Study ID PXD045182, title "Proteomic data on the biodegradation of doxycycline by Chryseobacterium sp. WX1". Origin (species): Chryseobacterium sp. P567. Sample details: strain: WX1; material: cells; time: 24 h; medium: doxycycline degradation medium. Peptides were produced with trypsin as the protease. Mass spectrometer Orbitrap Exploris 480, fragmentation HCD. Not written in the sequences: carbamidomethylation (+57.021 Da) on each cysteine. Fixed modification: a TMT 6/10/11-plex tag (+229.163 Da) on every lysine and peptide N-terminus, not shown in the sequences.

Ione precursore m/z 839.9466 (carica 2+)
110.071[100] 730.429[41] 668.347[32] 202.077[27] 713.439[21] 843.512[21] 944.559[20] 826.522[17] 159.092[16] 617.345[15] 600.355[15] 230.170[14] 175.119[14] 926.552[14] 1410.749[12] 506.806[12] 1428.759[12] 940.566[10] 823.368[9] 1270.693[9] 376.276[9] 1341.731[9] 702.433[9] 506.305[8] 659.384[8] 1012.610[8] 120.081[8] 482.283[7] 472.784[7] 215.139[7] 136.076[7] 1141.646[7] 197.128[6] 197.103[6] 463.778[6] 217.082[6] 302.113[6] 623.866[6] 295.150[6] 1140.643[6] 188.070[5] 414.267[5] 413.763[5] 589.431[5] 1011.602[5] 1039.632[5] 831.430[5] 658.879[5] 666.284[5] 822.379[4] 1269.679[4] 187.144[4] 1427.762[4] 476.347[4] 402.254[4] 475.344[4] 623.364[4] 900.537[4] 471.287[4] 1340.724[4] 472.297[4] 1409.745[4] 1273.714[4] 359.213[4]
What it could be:
1) TATGGIITITDSNW, 0.85
Modifications: only the fixed ones; Chemical formula: C71[13C]4H120N17[15N]O25; Calculated monoisotopic mass: 1677.8777 Da; Precursor mass error: +0.6 ppm; Backbone bonds with an ion: 6 of 13; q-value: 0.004; Observed mass: 1677.879 Da; Cleavage: one end was not made by the enzyme; Order not fixed by the main ion series: T1-A2, T3-G5, I9-D11, S12-W14
Fragment matches:
110.071[100](none) 730.429[41](b6+) 668.347[32](none) 202.077[27](none) 713.439[21](none) 843.512[21](b7+) 944.559[20](b8+) 826.522[17](none) 159.092[16](imm W) 617.345[15](b5+) 600.355[15](none) 230.170[14](whole tag) 175.119[14](none) 926.552[14](b8-H2O+) 1410.749[12](none) 506.806[12](none) 1428.759[12](none) 940.566[10](none) 823.368[9](none) 1270.693[9](none) 376.276[9](none) 1341.731[9](none) 702.433[9](a6+) 506.305[8](none) 659.384[8](none) 1012.610[8](none) 120.081[8](none) 482.283[7](none) 472.784[7](none) 215.139[7](none) 136.076[7](none) 1141.646[7](none) 197.128[6](none) 197.103[6](none) 463.778[6](none) 217.082[6](none) 302.113[6](y2-NH3+) 623.866[6](none) 295.150[6](none) 1140.643[6](none) 188.070[5](none) 414.267[5](none) 413.763[5](none) 589.431[5](none) 1011.602[5](none) 1039.632[5](b9-H2O+) 831.430[5](precursor-NH3++) 658.879[5](none) 666.284[5](none) 822.379[4](none) 1269.679[4](none) 187.144[4](none) 1427.762[4](none) 476.347[4](none) 402.254[4](b2+) 475.344[4](none) 623.364[4](none) 900.537[4](none) 471.287[4](none) 1340.724[4](none) 472.297[4](none) 1409.745[4](none) 1273.714[4](b11+) 359.213[4](none)